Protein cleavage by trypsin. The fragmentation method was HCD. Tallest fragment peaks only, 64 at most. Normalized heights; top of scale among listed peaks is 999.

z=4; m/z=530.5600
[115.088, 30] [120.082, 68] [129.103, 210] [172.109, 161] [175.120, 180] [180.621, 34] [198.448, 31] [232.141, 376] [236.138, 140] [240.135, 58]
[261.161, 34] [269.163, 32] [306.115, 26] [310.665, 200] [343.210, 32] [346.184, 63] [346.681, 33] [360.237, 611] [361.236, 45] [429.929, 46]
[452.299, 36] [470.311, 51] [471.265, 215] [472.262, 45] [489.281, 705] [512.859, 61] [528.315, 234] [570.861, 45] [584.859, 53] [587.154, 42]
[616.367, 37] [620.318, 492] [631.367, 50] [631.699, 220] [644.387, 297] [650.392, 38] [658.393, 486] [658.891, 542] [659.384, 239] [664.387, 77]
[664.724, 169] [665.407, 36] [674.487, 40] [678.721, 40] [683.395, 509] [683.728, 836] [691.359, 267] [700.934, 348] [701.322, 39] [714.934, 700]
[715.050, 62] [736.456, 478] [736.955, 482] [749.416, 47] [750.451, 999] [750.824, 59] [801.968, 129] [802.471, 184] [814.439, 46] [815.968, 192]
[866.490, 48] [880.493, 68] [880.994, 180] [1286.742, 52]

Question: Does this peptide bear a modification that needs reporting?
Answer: Modifications to report: none.

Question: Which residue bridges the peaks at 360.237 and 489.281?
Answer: The gap is 129.044, which matches glutamate (E), residue mass 129.043.

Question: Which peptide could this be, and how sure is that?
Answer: AGVSRAMLLRLFLAMEKGR
Confidence: 99%
Not ruled out: none in contention

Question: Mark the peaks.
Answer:
| m/z | ion |
|---|---|
| 175.120 | y1 |
| 232.141 | y2 |
| 360.237 | y3 |
| 180.621 | y3²⁺ |
| 489.281 | y4 |
| 620.318 | y5 |
| 310.665 | y5²⁺ |
| 691.359 | y6 |
| 346.184 | y6²⁺ |
| 631.367 | y16³⁺ |
| 664.387 | y17³⁺ |
| 683.395 | y18³⁺ |
| 471.265 | b5 |
| 236.138 | b5²⁺ |
| 528.315 | b10²⁺ |
| 584.859 | b11²⁺ |
| 658.393 | b12²⁺ |
| 714.934 | b13²⁺ |
| 750.451 | b14²⁺ |
| 815.968 | b15²⁺ |
| 880.493 | b16²⁺ |
| 343.210 | y3-NH3 |
| 172.109 | y3-NH3²⁺ |
| 658.891 | y11-NH3²⁺ |
| 261.161 | int. LF |
| 120.082 | immonium F |
| 664.724 | y17³⁺ M+1 |
| 683.728 | y18³⁺ M+1 |

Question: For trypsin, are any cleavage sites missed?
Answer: Yes, 3: after R5, R10 and K17.

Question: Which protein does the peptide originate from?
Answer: Sphingosine kinase 1 (SPHK1, Q9NYA1), residues 292 to 310.